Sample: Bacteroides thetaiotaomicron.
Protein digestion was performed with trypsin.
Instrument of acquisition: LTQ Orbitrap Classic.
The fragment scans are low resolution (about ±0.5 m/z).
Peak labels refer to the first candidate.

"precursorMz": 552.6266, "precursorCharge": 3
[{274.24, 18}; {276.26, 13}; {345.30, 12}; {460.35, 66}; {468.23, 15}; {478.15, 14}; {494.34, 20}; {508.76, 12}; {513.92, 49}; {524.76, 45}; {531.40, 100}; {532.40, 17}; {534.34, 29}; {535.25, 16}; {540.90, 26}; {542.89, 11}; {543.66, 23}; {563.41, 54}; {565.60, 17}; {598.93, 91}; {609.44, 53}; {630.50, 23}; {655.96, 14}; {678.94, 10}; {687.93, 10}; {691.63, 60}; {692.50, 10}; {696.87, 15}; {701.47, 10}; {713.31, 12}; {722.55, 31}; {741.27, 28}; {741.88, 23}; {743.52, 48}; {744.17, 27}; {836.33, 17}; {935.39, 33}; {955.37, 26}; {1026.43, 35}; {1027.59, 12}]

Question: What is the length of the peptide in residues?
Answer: 16 residues.

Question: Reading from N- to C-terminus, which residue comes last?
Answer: R (arginine).

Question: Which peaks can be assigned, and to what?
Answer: 274.24 -> y2, 345.30 -> y3, 460.35 -> y4, 513.92 -> b10²⁺, 531.40 -> y5, 532.40 -> y5 13C, 563.41 -> b11²⁺, 598.93 -> b12²⁺, 630.50 -> y6, 691.63 -> b14²⁺, 701.47 -> y7, 713.31 -> b7, 722.55 -> y14²⁺, 741.88 -> b15²⁺, 955.37 -> b9, 1026.43 -> b10, 1027.59 -> b10 13C

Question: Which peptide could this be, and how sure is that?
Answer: {"VIGQDEAIEAVADAVR": "almost certain"}

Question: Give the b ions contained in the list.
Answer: b7, b9, b10, b11, b12, b14 and b15.

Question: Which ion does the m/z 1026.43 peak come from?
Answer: The ion at m/z 1026.43 is b10, corresponding to the first 10 residues (VIGQDEAIEA), charge 1+.

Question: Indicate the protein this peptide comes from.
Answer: Chaperone protein ClpB (clpB, Q89YY3), residues 568 to 583.

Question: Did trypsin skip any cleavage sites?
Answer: No missed cleavages.